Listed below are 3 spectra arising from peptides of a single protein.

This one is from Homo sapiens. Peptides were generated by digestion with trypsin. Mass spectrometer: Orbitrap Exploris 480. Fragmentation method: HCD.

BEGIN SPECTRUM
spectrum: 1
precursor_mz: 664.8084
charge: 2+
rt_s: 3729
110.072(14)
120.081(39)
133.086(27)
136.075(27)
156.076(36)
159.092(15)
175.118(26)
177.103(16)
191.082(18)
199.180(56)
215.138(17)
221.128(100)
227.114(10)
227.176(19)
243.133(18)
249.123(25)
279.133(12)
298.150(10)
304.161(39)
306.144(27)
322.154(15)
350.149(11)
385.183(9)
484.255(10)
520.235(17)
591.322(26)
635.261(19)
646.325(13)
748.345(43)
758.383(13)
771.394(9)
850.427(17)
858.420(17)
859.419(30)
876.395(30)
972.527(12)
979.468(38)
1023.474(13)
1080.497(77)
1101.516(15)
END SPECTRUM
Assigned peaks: 175.118 y1, 304.161 y2, 520.235 y4, 635.261 y5, 748.345 y6, 876.395 y7, 1023.474 y8, 1080.497 y9, 249.123 b2, 306.144 b3, 221.128 a2, 120.081 F immonium
Proposed peptide: TFGFQLDTDER [almost certain]

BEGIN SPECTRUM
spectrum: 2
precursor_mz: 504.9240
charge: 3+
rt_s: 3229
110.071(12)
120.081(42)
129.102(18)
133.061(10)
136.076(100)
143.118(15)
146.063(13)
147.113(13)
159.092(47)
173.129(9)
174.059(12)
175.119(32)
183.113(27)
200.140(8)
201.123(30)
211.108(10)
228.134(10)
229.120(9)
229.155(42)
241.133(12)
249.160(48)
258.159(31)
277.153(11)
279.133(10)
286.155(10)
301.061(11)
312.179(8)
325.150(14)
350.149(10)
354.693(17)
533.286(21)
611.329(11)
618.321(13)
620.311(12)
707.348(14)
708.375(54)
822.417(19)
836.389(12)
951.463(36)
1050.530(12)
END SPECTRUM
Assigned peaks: 175.119 y1, 312.179 y2, 611.329 y5, 708.375 y6, 354.693 y6++, 822.417 y7, 951.463 y8, 1050.530 y9, 277.153 b2, 249.160 a2, 201.123 internal VE-CO, 211.108 internal VE-H2O, 229.120 internal VE, 258.159 internal WV-CO, 286.155 internal WV, 350.149 internal YW, 110.071 H immonium, 136.076 Y immonium, 159.092 W immonium
Proposed peptide: IYWVENPGEIHR [almost certain]

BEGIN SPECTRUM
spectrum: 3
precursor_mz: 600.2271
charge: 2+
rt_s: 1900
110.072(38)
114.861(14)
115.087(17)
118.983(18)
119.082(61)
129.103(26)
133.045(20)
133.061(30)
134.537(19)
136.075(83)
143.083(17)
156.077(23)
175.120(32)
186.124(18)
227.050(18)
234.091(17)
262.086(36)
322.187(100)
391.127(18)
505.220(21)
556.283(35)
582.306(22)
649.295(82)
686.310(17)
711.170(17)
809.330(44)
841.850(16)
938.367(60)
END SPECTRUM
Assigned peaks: 175.120 y1, 322.187 y2, 649.295 y5, 809.330 y6, 938.367 y7, 262.086 b2, 391.127 b3, 234.091 a2, 133.045 C(cam) immonium
Proposed peptide: TC[Carbamidomethyl]EC[Carbamidomethyl]PDDFR [almost certain]

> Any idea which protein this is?
Low-density lipoprotein receptor-related protein 2 (LRP2, P98164).